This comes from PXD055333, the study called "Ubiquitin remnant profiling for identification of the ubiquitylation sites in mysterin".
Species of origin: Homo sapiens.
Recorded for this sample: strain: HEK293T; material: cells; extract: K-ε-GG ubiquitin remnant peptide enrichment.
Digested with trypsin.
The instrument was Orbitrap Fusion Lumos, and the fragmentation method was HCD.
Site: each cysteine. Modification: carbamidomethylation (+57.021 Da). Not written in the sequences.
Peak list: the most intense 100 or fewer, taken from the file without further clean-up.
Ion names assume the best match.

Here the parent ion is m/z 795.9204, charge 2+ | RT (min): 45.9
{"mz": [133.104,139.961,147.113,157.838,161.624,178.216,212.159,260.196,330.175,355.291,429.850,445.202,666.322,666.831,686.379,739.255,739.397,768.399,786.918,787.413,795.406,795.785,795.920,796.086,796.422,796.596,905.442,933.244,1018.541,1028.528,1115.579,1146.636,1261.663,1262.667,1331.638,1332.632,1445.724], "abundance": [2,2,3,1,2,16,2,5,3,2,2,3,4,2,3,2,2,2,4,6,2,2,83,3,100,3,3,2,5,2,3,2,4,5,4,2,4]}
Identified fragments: y1 (147.113), y2 (260.196), b2 (330.175), b3 (445.202), b11^2 (666.322), b5 (686.379), prec-H2O^2 (786.918), prec-NH3^2 (787.413), prec^2 (795.920), prec^2+i (796.422), y8 (905.442), y9 (1018.541), b8 (1028.528), b9 (1115.579), y10 (1146.636), y11 (1261.663), y11+i (1262.667), b11 (1331.638), b11+i (1332.632)
Rank 1: SK[GG]DKLDQVSSEIK
Match probability: 99%
PTMs: a diglycine remnant of ubiquitin on K2
Elemental formula: C66H115N19O26
Monoisotopic mass: 1589.8261 Da
Matched intensity: 82%
Bond coverage: 8 of 12
Organism: Homo sapiens
Neutral mass: 1589.826 Da
Residues the ladder does not order: S1-K2, D6-V8, S10-E11